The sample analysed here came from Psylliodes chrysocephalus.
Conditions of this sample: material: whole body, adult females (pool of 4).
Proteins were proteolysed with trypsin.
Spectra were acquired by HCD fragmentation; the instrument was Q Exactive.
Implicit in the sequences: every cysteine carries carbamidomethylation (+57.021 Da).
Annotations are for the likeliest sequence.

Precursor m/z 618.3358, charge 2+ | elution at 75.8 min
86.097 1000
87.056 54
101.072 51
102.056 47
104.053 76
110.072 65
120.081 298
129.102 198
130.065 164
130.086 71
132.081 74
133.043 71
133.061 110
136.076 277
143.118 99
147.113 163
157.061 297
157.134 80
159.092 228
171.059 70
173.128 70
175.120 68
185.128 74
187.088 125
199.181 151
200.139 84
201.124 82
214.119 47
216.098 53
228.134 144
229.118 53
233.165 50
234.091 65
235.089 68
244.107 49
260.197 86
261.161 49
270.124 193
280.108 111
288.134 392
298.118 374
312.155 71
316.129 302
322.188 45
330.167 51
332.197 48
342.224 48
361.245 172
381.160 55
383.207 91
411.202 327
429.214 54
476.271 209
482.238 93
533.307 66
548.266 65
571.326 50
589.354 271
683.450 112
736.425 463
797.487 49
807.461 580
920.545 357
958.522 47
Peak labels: 86.097: imm L/I; 102.056: a1; 120.081: imm F; 129.102: y1-H2O; 130.086: y1-NH3; 147.113: y1; 157.134: int LA-CO; 159.092: imm W; 185.128: int LA; 201.124: int ID-CO; 229.118: int ID; 233.165: int FI-CO; 260.197: y2; 261.161: int FI; 288.134: a2; 298.118: b2-H2O; 312.155: int IDT-H2O; 316.129: b2; 330.167: int IDT; 332.197: int LAF; 361.245: y3; 411.202: b3-H2O; 429.214: b3; 476.271: y4; 482.238: b4-H2O; 589.354: y5; 736.425: y6; 807.461: y7; 920.545: y8
Proposed peptide: EWLAFIDTLK
How sure: near certain, 99%
Molecular formula: C60H90N12O16 | Theoretical neutral mass: 1234.6598 Da | Precursor mass error: -2.2 ppm | Bond coverage: 8 of 9 | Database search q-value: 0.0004 | Protein match: Transferrin-like domain-containing protein (PSYICH_LOCUS2989, A0A9P0G9J0) | Position in protein: 475-484 | Taxon: Psylliodes chrysocephalus | Precursor neutral mass: 1234.657 Da